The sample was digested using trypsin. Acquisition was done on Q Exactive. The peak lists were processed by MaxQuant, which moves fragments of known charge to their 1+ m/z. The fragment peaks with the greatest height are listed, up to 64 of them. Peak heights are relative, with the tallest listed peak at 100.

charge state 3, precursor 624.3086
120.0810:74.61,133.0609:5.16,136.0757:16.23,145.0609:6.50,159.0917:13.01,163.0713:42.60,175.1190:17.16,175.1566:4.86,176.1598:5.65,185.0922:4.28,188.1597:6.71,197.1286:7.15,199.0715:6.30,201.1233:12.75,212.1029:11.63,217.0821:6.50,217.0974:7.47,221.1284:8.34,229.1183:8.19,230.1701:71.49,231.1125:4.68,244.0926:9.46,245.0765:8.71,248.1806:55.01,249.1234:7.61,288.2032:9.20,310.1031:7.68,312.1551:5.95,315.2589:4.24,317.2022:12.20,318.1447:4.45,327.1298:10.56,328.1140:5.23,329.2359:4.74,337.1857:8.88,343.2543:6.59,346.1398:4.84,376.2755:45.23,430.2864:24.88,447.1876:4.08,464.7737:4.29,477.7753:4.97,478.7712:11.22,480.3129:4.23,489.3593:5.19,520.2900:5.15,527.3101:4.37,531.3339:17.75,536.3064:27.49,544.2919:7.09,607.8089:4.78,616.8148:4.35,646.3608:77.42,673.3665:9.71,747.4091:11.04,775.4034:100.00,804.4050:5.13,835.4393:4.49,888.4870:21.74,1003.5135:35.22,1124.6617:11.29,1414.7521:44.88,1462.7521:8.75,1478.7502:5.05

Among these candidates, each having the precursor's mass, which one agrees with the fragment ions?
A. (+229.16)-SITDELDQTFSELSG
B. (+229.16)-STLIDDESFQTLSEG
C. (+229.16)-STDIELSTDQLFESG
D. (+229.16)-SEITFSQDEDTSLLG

A.

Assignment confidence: 0.99
What each peak is: 775.40 is b5 | 646.36 is b4 | 120.08 is immonium F | 230.17 is cleaved tag | 163.07 is y2 | 1003.51 is b7 | 430.29 is b2 | 888.49 is b6 | 531.33 is b3 | 201.12 is int. LS | 317.20 is b1 | 747.41 is a5 | 244.09 is int. DQ | 245.08 is int. DE | 221.13 is int. TF-CO | 229.12 is int. LD | 249.12 is int. TF | 145.06 is y2-H2O | 217.08 is int. TD | 199.07 is int. TD-H2O | 231.11 is int. TF-H2O